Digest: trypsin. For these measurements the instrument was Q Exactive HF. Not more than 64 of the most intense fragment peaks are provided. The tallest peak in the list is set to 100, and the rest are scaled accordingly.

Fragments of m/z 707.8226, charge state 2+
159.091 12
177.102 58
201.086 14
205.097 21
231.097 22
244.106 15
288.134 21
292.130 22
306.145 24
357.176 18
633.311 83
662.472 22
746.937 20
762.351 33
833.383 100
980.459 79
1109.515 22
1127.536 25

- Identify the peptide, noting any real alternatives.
  1. GFTEFAETWNGR | almost certain

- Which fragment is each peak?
  imm W (159.091); a2 (177.102); internal AE (201.086); b2 (205.097); internal TE (231.097); b3-H2O (288.134); b3 (306.145); y5 (633.311); y6 (762.351); y7 (833.383); y8 (980.459); y9 (1109.515)

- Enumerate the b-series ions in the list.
  b2 and b3.

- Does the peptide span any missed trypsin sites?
  No, none.